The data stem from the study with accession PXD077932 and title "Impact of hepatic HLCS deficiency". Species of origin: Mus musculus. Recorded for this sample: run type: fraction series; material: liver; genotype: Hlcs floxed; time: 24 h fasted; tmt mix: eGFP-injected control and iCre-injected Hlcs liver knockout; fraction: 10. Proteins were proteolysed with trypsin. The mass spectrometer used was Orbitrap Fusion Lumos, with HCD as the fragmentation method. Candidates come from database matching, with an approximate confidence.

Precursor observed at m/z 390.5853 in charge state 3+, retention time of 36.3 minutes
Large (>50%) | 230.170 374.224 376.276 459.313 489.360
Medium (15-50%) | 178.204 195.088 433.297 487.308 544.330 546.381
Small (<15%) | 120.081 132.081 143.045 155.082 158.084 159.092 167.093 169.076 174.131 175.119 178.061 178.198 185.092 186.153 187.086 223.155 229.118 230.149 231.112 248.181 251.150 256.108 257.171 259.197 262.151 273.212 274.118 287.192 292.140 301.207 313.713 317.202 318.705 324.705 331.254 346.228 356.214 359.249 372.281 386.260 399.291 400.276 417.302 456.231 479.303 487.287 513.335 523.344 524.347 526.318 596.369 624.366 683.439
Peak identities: 167.09 (internal GH-CO), 195.09 (internal GH), 223.16 (internal HL-CO), 230.17 (whole tag), 251.15 (internal HL), 313.71 (y3++), 317.20 (b1+), 346.23 (a2+), 356.21 (b2-H2O+), 359.25 (y1-NH3+), 374.22 (b2+), 376.28 (y1+), 459.31 (a3+), 487.31 (b3+), 489.36 (y2+), 526.32 (b4-H2O+), 544.33 (b4+), 683.44 (y4+)
Hits:
1) [+229.1629]-SGLGHLK[+229.1629]	probable
2) [+229.1629]-SGLHLGK[+229.1629]	unlikely
Mods: a TMT 6/10/11-plex tag on the N-terminus and a TMT 6/10/11-plex tag on K7; Formula: C47[13C]8H94N12[15N]2O13; Theoretical neutral mass: 1168.7334 Da; Matched intensity: 60%; Backbone bonds with an ion: 6 of 6; Source protein: Putative Polycomb group protein ASXL3 (Asxl3, Q8C4A5); Residues: 235-241; Taxon: Mus musculus; Measured neutral mass: 1168.734 Da